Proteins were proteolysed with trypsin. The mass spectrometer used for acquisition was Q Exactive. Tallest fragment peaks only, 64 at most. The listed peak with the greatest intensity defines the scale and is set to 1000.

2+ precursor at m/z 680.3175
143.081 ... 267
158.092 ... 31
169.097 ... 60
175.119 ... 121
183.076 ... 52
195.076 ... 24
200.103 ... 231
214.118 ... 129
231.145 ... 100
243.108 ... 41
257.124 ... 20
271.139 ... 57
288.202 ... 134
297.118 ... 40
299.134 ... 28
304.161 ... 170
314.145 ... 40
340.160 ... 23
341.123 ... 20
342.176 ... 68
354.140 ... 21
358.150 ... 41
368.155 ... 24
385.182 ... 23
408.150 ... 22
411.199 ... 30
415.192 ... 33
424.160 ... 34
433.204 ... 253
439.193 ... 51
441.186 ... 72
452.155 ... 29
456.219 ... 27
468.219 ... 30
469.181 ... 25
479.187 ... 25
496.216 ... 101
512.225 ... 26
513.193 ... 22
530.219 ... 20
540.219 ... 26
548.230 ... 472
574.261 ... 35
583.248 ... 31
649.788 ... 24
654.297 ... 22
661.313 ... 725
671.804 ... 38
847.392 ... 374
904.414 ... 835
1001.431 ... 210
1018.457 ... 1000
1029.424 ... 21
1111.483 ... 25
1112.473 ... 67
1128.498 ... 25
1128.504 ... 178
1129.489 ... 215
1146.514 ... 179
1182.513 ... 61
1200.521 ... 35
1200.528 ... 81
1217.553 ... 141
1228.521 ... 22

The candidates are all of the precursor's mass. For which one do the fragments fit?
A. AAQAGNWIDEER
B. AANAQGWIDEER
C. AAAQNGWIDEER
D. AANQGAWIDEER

C
b and y ions matched in the spectrum: 11 for A, 11 for B, 14 for C and 10 for D.

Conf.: 99%
Fragment ions: 175.12 [y1], 304.16 [y2], 433.20 [y3], 548.23 [y4], 661.31 [y5], 847.39 [y6], 904.41 [y7], 1018.46 [y8], 1146.51 [y9], 1217.55 [y10], 143.08 [b2], 214.12 [b3], 342.18 [b4], 456.22 [b5], 158.09 [y1-NH3], 415.19 [y3-H2O], 530.22 [y4-H2O], 1001.43 [y8-NH3], 1128.50 [y9-H2O], 1129.49 [y9-NH3], 1200.53 [y10-NH3], 439.19 [b5-NH3], 496.22 [b6-NH3], 671.80 [parent-NH3 2+], 200.10 [internal AQ], 243.11 [internal QN], 271.14 [internal AAQ], 314.15 [internal AQN], 358.15 [internal NGW], 385.18 [internal AAQN]